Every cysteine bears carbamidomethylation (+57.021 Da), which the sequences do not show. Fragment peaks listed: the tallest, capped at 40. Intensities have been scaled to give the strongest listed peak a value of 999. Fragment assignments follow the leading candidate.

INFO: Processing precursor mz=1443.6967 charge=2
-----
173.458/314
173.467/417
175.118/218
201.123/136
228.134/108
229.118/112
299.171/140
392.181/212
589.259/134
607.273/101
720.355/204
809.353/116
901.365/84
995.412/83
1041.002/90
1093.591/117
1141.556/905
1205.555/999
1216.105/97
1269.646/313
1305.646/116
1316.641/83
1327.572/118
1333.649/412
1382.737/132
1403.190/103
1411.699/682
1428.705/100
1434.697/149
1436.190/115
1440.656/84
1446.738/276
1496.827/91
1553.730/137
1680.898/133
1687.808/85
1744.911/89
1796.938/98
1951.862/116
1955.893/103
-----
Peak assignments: 175.118 [y1] | 809.353 [y8] | 995.412 [y10] | 1205.555 [y12] | 1333.649 [y13] | 1446.738 [y14] | 1744.911 [y17] | 229.118 [b2] | 392.181 [b3] | 607.273 [b5] | 720.355 [b6] | 1327.572 [b12] | 1440.656 [b13] | 1553.730 [b14] | 1141.556 [y12-CH4SO] | 1269.646 [y13-CH4SO] | 1316.641 [y13-NH3] | 1382.737 [y14-CH4SO] | 1428.705 [y14-H2O] | 1680.898 [y17-CH4SO] | 589.259 [b5-H2O] | 201.123 [a2] | 1411.699 [parent-CH4SO^2] | 1434.697 [parent-H2O^2] | 299.171 [int(NAL)]
Interpretation: DIYSQISGYDNALIKPLGETGSGQGM(+15.99)R
Match probability: 0.90
Also possible: none
Molecular formula: C123H196N34O44S
Precursor error: -2.7 ppm
Intensity explained: 75%
Backbone bonds with an ion: 12 of 26

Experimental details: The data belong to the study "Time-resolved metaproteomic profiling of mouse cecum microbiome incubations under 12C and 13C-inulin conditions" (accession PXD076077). Protease for the digest: trypsin. Instrument and fragmentation method: Orbitrap Fusion, HCD.